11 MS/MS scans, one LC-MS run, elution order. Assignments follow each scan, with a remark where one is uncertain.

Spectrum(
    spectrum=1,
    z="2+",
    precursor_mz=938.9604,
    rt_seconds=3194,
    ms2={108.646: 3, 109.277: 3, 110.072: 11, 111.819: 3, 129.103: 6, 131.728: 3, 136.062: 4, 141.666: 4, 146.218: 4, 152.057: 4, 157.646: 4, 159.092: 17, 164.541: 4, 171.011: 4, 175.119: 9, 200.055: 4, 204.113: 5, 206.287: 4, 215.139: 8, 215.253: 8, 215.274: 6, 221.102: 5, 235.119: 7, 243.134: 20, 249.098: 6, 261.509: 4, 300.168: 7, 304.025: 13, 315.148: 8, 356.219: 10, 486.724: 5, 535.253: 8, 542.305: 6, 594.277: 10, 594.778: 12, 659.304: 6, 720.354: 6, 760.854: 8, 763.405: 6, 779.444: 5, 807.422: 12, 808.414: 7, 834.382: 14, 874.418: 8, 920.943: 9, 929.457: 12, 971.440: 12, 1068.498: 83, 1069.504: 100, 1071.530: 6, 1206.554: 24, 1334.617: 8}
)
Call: ELLWQHPHNAGMQSAR via the M+2 peak
Estimated probability: 0.85
Alternative assignments: ELLWQHPHN(+0.98)AGMQSAR via the M+1 peak, probability 0.10
A deamidated peptide is hard to tell from a heavier isotope of the unmodified one.
Backbone bonds with an ion: 8 of 15
Species: Helicobacter cinaedi
Precursor neutral mass: 1875.906 Da (M+2 peak)
Fragment annotation (best match):
imm. H 110.072
imm. W 159.092
y1 175.119
a2 215.139
internal HP 235.119
b2 243.134
internal WQ 315.148
b3 356.219
b4 542.305
y11-H2O²⁺ 594.277
y11-NH3²⁺ 594.778
y7 720.354
b6 807.422
y8 834.382
p-NH3²⁺ 929.457
y9 971.440
y10 1068.498
y10+i 1069.504

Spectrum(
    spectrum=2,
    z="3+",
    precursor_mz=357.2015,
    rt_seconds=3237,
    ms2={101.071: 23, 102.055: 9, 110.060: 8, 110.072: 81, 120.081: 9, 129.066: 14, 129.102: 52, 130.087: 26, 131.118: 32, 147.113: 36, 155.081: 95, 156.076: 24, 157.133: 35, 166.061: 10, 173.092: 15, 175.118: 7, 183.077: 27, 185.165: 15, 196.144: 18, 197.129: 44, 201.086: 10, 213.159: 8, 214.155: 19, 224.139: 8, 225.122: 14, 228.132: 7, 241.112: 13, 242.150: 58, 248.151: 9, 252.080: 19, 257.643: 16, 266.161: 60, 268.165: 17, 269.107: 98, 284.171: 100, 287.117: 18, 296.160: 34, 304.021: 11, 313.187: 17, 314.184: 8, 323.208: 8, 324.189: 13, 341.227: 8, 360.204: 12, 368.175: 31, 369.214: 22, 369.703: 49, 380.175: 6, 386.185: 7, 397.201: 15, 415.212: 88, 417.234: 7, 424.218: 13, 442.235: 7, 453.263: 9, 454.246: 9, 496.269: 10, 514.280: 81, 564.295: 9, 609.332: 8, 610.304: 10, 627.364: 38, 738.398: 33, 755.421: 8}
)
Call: EALQIVMHK via the M+1 peak
Estimated probability: 0.99
Backbone bonds with an ion: 7 of 8
Species: Helicobacter cinaedi
Precursor neutral mass: 1068.583 Da (M+1 peak)
Fragment annotation:
imm. Q 101.071
a1 102.055
imm. H 110.072
y1-H2O 129.102
y1-NH3 130.087
y1 147.113
a2 173.092
b2-H2O 183.077
internal IV-CO 185.165
b2 201.086
internal IV 213.159
internal LQ-CO 214.155
internal MH-CO 241.112
internal LQ 242.150
y4²⁺ 257.643
y2-H2O 266.161
internal MH 269.107
y2 284.171
b3-H2O 296.160
internal ALQ 313.187
y5²⁺ 314.184
internal VMH 368.175
y6-NH3²⁺ 369.703
y3-H2O 397.201
y3 415.212
b4-H2O 424.218
y4-H2O 496.269
y4 514.280
y5 627.364
y6-NH3 738.398
y6 755.421

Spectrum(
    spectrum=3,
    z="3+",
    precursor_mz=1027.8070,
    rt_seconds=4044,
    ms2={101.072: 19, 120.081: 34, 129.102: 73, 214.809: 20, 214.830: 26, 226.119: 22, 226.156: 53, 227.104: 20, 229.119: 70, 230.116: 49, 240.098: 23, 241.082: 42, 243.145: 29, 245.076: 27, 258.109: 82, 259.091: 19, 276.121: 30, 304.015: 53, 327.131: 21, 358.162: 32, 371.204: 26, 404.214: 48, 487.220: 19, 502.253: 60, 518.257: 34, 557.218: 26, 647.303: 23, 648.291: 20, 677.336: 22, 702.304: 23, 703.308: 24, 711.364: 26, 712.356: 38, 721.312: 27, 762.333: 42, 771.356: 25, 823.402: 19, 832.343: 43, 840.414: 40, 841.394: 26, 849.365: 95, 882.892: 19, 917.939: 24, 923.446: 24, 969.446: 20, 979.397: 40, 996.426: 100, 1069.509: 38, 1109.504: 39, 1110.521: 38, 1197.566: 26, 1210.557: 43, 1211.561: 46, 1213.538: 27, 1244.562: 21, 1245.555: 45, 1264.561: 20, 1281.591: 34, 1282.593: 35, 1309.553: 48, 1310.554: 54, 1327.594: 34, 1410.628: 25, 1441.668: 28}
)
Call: IDEPKQETQQENTQEATLFSDENKQE via the M+2 peak
Estimated probability: 0.99
Backbone bonds with an ion: 18 of 25
Species: Helicobacter cinaedi
Precursor neutral mass: 3080.399 Da (M+2 peak)
Fragment annotation:
imm. Q 101.072
imm. F 120.081
internal PK 226.156
internal EP 227.104
b2 229.119
internal TQ 230.116
internal NK 243.145
internal DE 245.076
y2-H2O 258.109
y2-NH3 259.091
y2 276.121
b3 358.162
internal NKQ 371.204
y3 404.214
y4 518.257
y5 647.303
b6 711.364
y6 762.333
b13²⁺ 771.356
y7-NH3 832.343
b7 840.414
y7 849.365
b8-H2O 923.446
y8-NH3 979.397
y8 996.426
b9 1069.509
y9 1109.504
b10 1197.566
y10 1210.557
y10+i 1211.561
y11-NH3 1264.561
y11 1281.591
y11+i 1282.593
y12 1410.628

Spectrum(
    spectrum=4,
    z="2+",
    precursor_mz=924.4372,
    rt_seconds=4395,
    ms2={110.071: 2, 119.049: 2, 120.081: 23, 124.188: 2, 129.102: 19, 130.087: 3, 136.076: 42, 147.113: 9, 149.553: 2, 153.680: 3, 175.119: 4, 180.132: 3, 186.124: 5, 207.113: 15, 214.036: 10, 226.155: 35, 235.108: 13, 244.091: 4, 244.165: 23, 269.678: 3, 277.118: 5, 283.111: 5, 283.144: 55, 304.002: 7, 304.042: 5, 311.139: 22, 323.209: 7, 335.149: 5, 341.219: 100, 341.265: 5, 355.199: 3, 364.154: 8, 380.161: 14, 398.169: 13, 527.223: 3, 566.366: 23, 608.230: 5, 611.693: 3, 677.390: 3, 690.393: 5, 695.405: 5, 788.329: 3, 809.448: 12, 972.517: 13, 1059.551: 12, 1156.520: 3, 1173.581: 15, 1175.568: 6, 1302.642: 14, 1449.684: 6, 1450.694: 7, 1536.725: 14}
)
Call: YFSFENSYNEPKPPK via the M+1 peak
Estimated probability: 0.99
Backbone bonds with an ion: 12 of 14
Species: Helicobacter cinaedi
Precursor neutral mass: 1846.860 Da (M+1 peak)
Fragment annotation:
imm. F 120.081
y1-H2O 129.102
y1-NH3 130.087
imm. Y 136.076
y1 147.113
internal FS-CO 207.113
y2-H2O 226.155
internal FS 235.108
internal EN 244.091
y2 244.165
internal FE 277.118
a2 283.144
b2 311.139
y3-H2O 323.209
y3 341.219
internal EPK 355.199
b3-H2O 380.161
b3 398.169
b4-H2O 527.223
y5 566.366
y6-H2O 677.390
y6 695.405
b6 788.329
y7 809.448
y8 972.517
y9 1059.551
y10 1173.581
y11 1302.642
y12 1449.684
y12+i 1450.694
y13 1536.725

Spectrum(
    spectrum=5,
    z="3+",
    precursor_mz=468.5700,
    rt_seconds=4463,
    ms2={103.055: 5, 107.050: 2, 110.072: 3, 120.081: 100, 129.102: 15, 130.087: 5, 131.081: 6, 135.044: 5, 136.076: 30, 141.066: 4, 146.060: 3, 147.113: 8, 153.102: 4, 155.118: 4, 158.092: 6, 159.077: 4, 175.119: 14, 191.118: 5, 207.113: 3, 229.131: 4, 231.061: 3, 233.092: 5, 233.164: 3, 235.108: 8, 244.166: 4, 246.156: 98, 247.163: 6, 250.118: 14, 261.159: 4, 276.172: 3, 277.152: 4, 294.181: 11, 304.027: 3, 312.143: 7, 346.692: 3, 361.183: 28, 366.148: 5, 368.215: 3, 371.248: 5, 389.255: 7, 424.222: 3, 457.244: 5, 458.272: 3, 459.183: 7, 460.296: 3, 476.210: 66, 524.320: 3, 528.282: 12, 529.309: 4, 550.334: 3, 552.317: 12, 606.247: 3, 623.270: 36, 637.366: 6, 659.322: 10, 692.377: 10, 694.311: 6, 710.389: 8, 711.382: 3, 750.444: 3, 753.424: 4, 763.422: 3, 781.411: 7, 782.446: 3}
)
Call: KFLYASAFN(+0.98)DAR
Estimated probability: 0.99
Mass error: +0.0 ppm
Backbone bonds with an ion: 9 of 11
Precursor neutral mass: 1402.688 Da
Fragment annotation:
imm. F 120.081
internal AS-CO 131.081
imm. Y 136.076
internal AS-H2O 141.066
y1-NH3 158.092
internal AS 159.077
y1 175.119
internal YA-CO 207.113
y2-NH3 229.131
internal N(+0.98)D 231.061
internal FL-CO 233.164
internal YA 235.108
y2 246.156
internal FL 261.159
b2 276.172
internal LY 277.152
y5²⁺ 312.143
b6-H2O²⁺ 346.692
y3 361.183
b3-H2O 371.248
b3 389.255
internal FLY 424.222
y4-NH3 459.183
y4 476.210
a4 524.320
b4 552.317
y5-NH3 606.247
b6-H2O 692.377
y6 694.311
b6 710.389
b7-H2O 763.422

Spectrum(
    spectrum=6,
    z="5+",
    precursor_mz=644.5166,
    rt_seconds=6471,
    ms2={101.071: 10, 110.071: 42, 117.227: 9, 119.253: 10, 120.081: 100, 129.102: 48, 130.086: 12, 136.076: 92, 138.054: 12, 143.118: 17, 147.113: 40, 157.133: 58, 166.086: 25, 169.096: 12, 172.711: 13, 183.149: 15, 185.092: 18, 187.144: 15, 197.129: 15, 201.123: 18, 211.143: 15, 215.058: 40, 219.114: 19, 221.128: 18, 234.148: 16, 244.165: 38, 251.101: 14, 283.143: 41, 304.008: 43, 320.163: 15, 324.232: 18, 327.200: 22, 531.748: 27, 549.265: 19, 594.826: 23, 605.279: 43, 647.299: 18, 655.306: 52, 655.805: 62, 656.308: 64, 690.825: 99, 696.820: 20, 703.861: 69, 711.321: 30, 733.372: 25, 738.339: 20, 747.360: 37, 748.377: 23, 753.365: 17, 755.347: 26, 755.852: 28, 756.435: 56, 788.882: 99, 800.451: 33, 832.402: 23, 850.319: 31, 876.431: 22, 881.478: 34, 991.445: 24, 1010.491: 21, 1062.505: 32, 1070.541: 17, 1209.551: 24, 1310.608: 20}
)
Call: ALDAFHMGVHTEAITLAQTFADEKQSC(+57.02)PK via the M+2 peak
Estimated probability: 0.90
Backbone bonds with an ion: 11 of 28
Species: Helicobacter cinaedi
Precursor neutral mass: 3217.547 Da (M+2 peak)
Fragment annotation:
imm. Q 101.071
imm. H 110.071
imm. F 120.081
y1-H2O 129.102
y1-NH3 130.086
y1 147.113
a2 157.133
internal AF 219.114
y2 244.165
y9²⁺ 531.748
y10²⁺ 605.279
y11-NH3²⁺ 647.299
b12²⁺ 655.306
y11²⁺ 655.805
y11²⁺+i 656.308
b13²⁺ 690.825
y12-NH3²⁺ 711.321
b14²⁺ 747.360
y13²⁺ 755.347
y13²⁺+i 755.852
b15-H2O²⁺ 788.882
y7 876.431
y8 991.445
y18-NH3²⁺ 1010.491
y9 1062.505
y10 1209.551
y11 1310.608

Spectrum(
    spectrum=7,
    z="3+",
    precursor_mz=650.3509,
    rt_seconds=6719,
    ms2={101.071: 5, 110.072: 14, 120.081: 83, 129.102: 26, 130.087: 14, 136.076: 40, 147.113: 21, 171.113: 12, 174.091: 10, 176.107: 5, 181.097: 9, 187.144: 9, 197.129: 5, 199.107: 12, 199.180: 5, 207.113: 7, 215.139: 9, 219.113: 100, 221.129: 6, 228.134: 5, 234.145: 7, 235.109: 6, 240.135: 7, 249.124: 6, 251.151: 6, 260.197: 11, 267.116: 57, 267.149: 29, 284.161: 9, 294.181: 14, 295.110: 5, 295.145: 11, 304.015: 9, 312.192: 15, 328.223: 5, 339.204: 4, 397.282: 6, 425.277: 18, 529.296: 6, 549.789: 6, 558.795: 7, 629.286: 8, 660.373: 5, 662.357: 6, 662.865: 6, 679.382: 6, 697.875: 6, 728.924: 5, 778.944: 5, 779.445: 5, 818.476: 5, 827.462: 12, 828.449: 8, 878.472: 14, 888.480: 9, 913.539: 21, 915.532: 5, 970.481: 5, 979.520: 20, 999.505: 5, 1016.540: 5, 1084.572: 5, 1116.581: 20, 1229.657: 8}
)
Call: YMPTLLLHTAQSFNAIK via the M+1 peak
Estimated probability: 0.99
Backbone bonds with an ion: 9 of 16
Species: Helicobacter cinaedi
Precursor neutral mass: 1948.031 Da (M+1 peak)
Fragment annotation:
imm. Q 101.071
imm. H 110.072
imm. F 120.081
y1-H2O 129.102
y1-NH3 130.087
imm. Y 136.076
y1 147.113
internal PT-CO 171.113
internal PT-H2O 181.097
internal TL-CO 187.144
internal TL-H2O 197.129
internal PT 199.107
internal SF-CO 207.113
internal TL 215.139
internal SF 235.109
internal LH 251.151
y2 260.197
a2 267.116
internal PTL-H2O 294.181
b2 295.110
internal PTL 312.192
internal TLL 328.223
internal PTLL 425.277
y10-H2O²⁺ 549.789
y10²⁺ 558.795
y6-NH3 662.357
y12-H2O²⁺ 662.865
y6 679.382
y14²⁺ 778.944
y14²⁺+i 779.445
y15²⁺ 827.462
y8 878.472
y9 979.520
y10 1116.581
y11 1229.657

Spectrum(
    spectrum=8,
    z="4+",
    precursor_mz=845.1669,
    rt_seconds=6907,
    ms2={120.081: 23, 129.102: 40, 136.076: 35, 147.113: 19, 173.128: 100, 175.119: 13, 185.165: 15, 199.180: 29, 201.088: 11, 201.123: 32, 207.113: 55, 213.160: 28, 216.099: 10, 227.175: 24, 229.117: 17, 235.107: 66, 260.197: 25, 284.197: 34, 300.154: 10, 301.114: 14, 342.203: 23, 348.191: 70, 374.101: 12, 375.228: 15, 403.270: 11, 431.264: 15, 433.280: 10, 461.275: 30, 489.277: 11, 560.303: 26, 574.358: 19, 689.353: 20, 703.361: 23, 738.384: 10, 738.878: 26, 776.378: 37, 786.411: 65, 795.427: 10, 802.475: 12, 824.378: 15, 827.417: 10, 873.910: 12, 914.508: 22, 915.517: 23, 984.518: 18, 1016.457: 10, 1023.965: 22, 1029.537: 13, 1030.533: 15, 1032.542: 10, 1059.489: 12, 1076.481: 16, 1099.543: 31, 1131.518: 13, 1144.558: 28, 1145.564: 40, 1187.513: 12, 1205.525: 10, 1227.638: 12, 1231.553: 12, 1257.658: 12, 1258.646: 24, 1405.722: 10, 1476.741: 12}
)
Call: AYLILLDLAESQGQDVGKQEEGNESEGQDIK via the M+1 peak
Estimated probability: 0.99
Backbone bonds with an ion: 18 of 30
Species: Helicobacter cinaedi
Precursor neutral mass: 3376.638 Da (M+1 peak)
Fragment annotation:
y1-H2O 129.102
imm. Y 136.076
y1 147.113
a2 207.113
b2 235.107
y2 260.197
internal DLA 300.154
internal GQD 301.114
internal LLD 342.203
b3 348.191
y3 375.228
a4 433.280
b4 461.275
y5 560.303
b5 574.358
y6 689.353
y7 776.378
b7 802.475
y15²⁺ 824.378
y16²⁺ 873.910
y19²⁺ 1023.965
y10 1076.481
y21²⁺ 1131.518
y11-H2O 1187.513
y11 1205.525
y23²⁺ 1231.553

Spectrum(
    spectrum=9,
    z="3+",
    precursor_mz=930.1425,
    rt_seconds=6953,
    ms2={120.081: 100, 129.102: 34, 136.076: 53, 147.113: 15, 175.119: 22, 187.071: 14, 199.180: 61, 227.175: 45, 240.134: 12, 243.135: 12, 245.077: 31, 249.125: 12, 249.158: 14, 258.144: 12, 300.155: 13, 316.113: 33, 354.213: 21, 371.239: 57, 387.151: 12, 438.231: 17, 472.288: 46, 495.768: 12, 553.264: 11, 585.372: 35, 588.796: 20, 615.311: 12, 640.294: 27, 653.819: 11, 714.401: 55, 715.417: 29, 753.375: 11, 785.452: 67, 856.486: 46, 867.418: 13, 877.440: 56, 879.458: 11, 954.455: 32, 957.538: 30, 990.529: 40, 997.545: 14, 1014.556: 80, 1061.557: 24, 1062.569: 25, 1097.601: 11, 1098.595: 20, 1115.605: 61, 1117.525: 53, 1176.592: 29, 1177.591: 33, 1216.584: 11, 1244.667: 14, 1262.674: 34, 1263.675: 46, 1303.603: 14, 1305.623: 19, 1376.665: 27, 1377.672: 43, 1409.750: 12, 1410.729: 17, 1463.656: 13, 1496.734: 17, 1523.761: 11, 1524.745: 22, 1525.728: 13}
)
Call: ITRDEVYIADEAFFTGTAAEITPVR via the M+3 peak
Estimated probability: 0.99
Backbone bonds with an ion: 17 of 24
Species: Helicobacter cinaedi
Precursor neutral mass: 2787.406 Da (M+3 peak)
Fragment annotation:
imm. F 120.081
imm. Y 136.076
y1 175.119
internal AD 187.071
internal EI 243.135
internal DE 245.077
internal FT 249.125
internal IAD 300.155
internal ADE 316.113
b3-NH3 354.213
b3 371.239
internal ADEA 387.151
y4 472.288
b8²⁺ 495.768
y5 585.372
b10²⁺ 588.796
b5 615.311
b13-H2O²⁺ 753.375
y7 785.452
y8 856.486
b7 877.440
y9 957.538
b8 990.529
y10-NH3 997.545
y10 1014.556
b9 1061.557
b9+i 1062.569
y11-H2O 1097.601
y11-NH3 1098.595
y11 1115.605
b10 1176.592
b10+i 1177.591
y12-H2O 1244.667
y12 1262.674
y12+i 1263.675
b11 1305.623
b12 1376.665
b12+i 1377.672
y13 1409.750
b13 1523.761

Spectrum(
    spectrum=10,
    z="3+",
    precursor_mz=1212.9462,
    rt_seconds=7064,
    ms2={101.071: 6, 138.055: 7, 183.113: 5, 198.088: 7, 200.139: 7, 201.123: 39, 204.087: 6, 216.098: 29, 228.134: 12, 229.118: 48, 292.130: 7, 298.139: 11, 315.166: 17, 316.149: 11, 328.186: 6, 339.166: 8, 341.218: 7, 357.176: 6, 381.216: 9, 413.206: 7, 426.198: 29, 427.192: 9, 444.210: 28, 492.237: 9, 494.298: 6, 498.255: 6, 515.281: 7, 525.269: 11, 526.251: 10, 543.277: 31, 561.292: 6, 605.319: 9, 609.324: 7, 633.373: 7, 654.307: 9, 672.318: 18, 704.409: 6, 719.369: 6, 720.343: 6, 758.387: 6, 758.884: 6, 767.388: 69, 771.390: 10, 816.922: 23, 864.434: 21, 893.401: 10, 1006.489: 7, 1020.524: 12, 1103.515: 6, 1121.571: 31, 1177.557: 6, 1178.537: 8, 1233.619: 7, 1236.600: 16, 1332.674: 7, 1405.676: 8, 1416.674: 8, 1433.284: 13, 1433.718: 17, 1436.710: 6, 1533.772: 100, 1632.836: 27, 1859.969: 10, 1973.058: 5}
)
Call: DLSQVEVGGASESYQIINIVPSLDTGVC(+57.02)ATQTRK via the M+1 peak
Estimated probability: 0.75
Alternative assignments: DLSQVEVGGASESYQ(+0.98)IINIVPSLDTGVC(+57.02)ATQTRK, probability 0.20
A deamidated peptide is hard to tell from a heavier isotope of the unmodified one.
Species: Helicobacter cinaedi
Precursor neutral mass: 3635.817 Da (M+1 peak)
Fragment annotation (best match):
imm. Q 101.071
internal SQ-H2O 198.088
internal QV-CO 200.139
a2 201.123
internal SQ 216.098
internal QV 228.134
b2 229.118
internal YQ 292.130
b3-H2O 298.139
internal SQV 315.166
b3 316.149
internal VEV 328.186
internal QVE-H2O 339.166
internal IIN 341.218
internal QVE 357.176
internal PSLD 413.206
b4-H2O 426.198
b4 444.210
a5 515.281
b5-H2O 525.269
b5-NH3 526.251
b5 543.277
y10²⁺ 561.292
y5 633.373
b6-H2O 654.307
b6 672.318
y6 704.409
y14-H2O²⁺ 758.387
y14-NH3²⁺ 758.884
y14²⁺ 767.388
b7 771.390
y15²⁺ 816.922
y7 864.434
y9 1020.524
y10 1121.571
y11 1236.600
y12-NH3 1332.674
y13 1436.710
y14 1533.772
y15 1632.836
y17 1859.969
y18 1973.058

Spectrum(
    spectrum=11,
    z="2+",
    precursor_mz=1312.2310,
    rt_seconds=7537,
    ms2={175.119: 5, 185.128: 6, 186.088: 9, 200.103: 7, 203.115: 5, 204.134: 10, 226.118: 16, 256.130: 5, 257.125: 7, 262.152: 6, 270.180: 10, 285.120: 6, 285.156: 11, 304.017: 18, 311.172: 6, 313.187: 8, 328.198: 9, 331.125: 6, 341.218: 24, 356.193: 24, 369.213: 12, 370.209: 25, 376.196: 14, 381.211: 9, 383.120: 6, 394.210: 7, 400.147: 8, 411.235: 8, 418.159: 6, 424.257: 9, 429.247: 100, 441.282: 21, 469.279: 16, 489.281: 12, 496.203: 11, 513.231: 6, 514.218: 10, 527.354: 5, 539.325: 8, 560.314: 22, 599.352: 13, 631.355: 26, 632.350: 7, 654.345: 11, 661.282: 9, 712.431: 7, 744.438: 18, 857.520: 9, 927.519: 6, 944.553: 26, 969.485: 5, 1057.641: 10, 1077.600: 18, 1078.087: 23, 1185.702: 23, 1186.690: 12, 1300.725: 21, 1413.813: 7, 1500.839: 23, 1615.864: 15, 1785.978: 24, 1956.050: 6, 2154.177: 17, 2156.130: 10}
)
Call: IAQGVPTGIGLDSIDQLSLLAALNSR via the M+1 peak
Estimated probability: 0.99
Backbone bonds with an ion: 20 of 25
Species: Helicobacter cinaedi
Precursor neutral mass: 2622.447 Da (M+1 peak)
Fragment annotation:
y1 175.119
b2 185.128
internal QG 186.088
internal AQ 200.103
internal PTG 256.130
internal AQG 257.125
y2 262.152
internal QGV 285.156
b3 313.187
internal GIGL 341.218
internal AQGV 356.193
internal PTGI 369.213
b4 370.209
y3 376.196
a5 441.282
b5 469.279
y4 489.281
y5 560.314
y6 631.355
y7 744.438
y8 857.520
y9-NH3 927.519
y9 944.553
y10 1057.641
y21²⁺ 1077.600
y11 1185.702
y12 1300.725
y13 1413.813
y14 1500.839
y15 1615.864
y17 1785.978
y21 2154.177

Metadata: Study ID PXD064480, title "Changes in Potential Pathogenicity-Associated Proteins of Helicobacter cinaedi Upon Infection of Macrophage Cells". The specimen is from Helicobacter cinaedi CCUG 18818 = ATCC BAA-847. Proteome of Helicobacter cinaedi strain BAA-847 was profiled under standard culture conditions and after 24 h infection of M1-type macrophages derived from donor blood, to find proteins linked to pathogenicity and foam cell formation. Bacterial cells lysed in SDS/urea, reduced with DTT, alkylated with iodoacetamide, trypsin digested, StageTip desalted; nanoLC on 50 cm C18 column, Q Exactive HF-X DDA top-15 HCD; Mascot and X! Tandem search. Sample details: strain: ATCC BAA-847. The digestion used trypsin.